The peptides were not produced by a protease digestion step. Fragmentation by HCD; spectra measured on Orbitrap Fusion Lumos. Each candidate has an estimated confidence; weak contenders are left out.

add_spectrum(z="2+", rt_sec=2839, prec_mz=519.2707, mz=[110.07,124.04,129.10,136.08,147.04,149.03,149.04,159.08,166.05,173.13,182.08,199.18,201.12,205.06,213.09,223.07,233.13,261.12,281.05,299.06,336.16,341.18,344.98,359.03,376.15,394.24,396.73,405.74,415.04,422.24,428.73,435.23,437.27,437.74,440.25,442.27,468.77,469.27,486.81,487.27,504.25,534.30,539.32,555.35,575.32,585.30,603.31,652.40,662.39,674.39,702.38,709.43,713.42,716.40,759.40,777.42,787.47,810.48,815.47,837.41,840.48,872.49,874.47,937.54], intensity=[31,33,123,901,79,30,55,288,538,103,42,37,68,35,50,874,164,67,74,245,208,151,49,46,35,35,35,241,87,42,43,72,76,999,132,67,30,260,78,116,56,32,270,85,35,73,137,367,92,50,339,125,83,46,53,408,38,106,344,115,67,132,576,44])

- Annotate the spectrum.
  y1 = 166.05, y2 = 223.07, y3 = 336.16, y4 = 435.23, y5 = 534.30, y6 = 662.39, y7 = 777.42, y8 = 874.47, y8 2+ = 437.74, b2 = 261.12, b3 = 376.15, b4 = 504.25, b5 = 603.31, b6 = 702.38, b7 = 815.47, b8 = 872.49, y2-CH4SO = 159.08, y2-H2O = 205.06, y7-CH4SO = 713.42, y7-H2O = 759.40, y8-CH4SO = 810.48, y8-CH4SO 2+ = 405.74, y8-H2O 2+ = 428.73, b5-H2O = 585.30, a2 = 233.13, a5 = 575.32, a7 = 787.47, precursor-CH4SO 2+ = 487.27, PD internal = 213.09, PDK internal = 341.18, PDKV internal = 440.25, DKVV internal = 442.27, PDKVV internal = 539.32, PDKVVI internal = 652.40, imm. Y = 136.08

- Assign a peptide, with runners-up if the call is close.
  YPDKVVIGM[Oxidation] 99%